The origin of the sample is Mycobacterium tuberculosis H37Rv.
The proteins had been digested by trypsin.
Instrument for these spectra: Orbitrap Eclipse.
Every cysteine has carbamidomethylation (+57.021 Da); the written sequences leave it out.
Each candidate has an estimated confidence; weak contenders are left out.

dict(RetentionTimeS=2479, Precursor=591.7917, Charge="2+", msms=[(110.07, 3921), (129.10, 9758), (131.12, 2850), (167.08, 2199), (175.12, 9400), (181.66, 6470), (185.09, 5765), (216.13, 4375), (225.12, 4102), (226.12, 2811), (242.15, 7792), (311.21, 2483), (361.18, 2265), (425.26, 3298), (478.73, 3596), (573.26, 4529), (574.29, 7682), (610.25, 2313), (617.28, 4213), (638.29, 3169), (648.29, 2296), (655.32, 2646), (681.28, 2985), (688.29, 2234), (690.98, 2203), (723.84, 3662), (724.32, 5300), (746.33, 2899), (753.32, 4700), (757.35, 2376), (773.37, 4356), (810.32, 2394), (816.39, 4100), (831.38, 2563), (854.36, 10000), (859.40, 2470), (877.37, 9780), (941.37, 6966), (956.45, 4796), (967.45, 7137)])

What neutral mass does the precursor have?
1181.569 Da, i.e. (m/z − 1.00728) × 2.

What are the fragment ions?
- y1, 175.12
- y5, 638.29
- y7, 854.36
- y8, 967.45
- b2, 216.13
- b3-H2O, 311.21

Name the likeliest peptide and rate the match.
- SKLTDFDSNR	99%
Probably co-isolated: IQMEAAGM[+15.9949]CR/2 at m/z 591.76, with b2 242.15, y5 610.25, y6 681.28, y7 810.32, y8 941.37